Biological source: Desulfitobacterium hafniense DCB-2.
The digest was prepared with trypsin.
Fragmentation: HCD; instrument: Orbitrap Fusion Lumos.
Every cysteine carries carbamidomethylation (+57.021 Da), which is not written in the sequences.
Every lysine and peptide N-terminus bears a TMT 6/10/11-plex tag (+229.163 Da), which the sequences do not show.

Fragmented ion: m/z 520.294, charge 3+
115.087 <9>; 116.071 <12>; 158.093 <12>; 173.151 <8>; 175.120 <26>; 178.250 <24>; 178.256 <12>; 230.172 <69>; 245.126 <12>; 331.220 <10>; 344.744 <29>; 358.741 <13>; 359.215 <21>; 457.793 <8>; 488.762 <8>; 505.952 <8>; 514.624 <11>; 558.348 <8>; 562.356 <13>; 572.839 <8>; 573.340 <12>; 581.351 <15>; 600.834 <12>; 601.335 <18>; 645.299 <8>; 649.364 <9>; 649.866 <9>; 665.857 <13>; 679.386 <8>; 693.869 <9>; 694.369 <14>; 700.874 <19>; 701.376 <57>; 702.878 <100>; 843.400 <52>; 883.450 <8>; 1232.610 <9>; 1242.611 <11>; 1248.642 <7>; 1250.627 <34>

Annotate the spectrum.
y1+ (175.120), y5+ (645.299), y7+ (843.400), y8++ (600.834), b1+ (359.215), b2++ (358.741), b4++ (457.793), b6++ (572.839), b7++ (649.364), y1-NH3+ (158.093), y2-NH3+ (245.126), a1+ (331.220), whole tag (230.172), b7++ isotope (649.866)

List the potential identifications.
{"EKPTTEH[Oxidation]SR": "high, 90%"}

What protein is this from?
CheW protein (Dhaf_1611, B8FPD4), residues 63 to 71.

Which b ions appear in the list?
b1, b2, b4, b6 and b7.

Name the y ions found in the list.
y1, y5, y7 and y8.